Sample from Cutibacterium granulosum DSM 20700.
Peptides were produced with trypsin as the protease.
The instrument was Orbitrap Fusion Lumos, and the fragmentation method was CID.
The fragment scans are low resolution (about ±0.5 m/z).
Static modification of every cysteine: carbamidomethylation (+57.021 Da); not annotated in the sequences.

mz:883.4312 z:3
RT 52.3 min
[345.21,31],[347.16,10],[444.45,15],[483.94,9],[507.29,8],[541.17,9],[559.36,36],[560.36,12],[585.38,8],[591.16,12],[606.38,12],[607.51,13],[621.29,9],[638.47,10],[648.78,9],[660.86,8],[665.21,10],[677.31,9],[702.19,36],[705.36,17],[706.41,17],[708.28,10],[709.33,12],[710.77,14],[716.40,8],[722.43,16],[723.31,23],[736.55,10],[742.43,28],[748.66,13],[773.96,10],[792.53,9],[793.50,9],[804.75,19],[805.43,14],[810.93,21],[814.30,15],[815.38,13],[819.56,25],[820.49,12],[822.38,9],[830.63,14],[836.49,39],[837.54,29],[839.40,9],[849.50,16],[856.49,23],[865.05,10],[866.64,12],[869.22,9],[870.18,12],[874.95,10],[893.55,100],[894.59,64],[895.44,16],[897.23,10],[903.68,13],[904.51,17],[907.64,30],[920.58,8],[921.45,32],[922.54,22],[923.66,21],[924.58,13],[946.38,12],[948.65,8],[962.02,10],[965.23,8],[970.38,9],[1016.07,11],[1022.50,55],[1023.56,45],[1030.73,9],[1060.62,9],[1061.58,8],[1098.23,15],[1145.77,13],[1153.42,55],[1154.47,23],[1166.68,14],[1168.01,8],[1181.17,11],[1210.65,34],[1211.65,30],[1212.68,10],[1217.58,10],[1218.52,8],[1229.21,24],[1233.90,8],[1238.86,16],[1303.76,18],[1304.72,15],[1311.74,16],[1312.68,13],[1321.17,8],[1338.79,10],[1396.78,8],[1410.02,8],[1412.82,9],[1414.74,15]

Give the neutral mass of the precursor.
Result 2647.272 Da; calc: (m/z − 1.00728) × 3.

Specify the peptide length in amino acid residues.
A total of 24 residues.

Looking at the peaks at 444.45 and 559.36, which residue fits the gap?
The residue mass of aspartate (D) is 115.03, which matches the gap of 114.91.

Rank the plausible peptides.
1) VHQQIVSEPFATTGMEGNYDVVAR (99%)

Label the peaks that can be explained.
y3: 345.21
b3-H2O: 347.16
y4: 444.45
y5: 559.36
y5 13C: 560.36
b5: 606.38
b6 or y6-NH3: 705.36
y6: 722.43
y14 2+: 742.43
b14 2+: 748.66
b7: 792.53
y7: 836.49
y8: 893.55
y8 13C: 894.59
b8-NH3: 904.51
b8: 921.45
b8 13C: 922.54
y9: 1022.50
y9 13C: 1023.56
y10: 1153.42
y10 13C: 1154.47
y11: 1210.65
y11 13C: 1211.65